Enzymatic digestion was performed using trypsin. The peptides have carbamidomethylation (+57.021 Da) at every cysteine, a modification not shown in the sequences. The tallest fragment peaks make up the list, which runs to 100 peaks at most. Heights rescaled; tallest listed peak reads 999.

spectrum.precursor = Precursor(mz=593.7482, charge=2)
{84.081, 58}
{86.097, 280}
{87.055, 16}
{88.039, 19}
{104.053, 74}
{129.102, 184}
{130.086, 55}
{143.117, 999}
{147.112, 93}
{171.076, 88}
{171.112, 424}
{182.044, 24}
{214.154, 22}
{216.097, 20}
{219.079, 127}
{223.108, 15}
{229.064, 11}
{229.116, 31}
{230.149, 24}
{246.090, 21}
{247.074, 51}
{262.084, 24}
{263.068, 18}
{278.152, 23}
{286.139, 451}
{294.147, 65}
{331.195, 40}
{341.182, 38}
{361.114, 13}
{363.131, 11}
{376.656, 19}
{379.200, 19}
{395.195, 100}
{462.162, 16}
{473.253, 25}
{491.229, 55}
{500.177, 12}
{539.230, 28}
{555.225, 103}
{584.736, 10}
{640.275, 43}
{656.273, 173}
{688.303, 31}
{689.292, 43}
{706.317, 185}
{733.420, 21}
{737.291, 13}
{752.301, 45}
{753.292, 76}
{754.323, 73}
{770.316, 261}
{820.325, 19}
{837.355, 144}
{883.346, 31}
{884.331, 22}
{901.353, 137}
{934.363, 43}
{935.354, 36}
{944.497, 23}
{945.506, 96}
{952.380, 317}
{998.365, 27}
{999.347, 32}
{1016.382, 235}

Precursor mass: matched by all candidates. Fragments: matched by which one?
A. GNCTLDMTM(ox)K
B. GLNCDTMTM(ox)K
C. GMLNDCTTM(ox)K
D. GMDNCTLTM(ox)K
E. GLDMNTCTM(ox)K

E: GLDMNTCTM(ox)K. Matched ions (b and y): 3 for A, 5 for B, 4 for C, 3 for D and 10 for E.

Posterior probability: 99%
Interpreted peaks:
84.081	imm K-NH3
86.097	imm L/I
87.055	imm N
88.039	imm D
104.053	imm M
129.102	y1-H2O
130.086	y1-NH3
143.117	a2
147.112	y1
171.112	b2
216.097	NT internal
219.079	DM-CO internal
229.116	LD internal
230.149	y2-CH4SO
246.090	MN internal
247.074	DM internal
262.084	TC internal
286.139	b3
294.147	y2
331.195	y3-CH4SO
361.114	DMN internal
363.131	TCT internal
376.656	y6-H2O++
395.195	y3
462.162	DMNT internal
491.229	y4-CH4SO
500.177	y8-NH3++
555.225	y4
584.736	parent-H2O++
656.273	y5
706.317	y6-CH4SO
752.301	y6-H2O
753.292	y6-NH3
770.316	y6
837.355	y7-CH4SO
883.346	y7-H2O
884.331	y7-NH3
901.353	y7
952.380	y8-CH4SO
998.365	y8-H2O
999.347	y8-NH3
1016.382	y8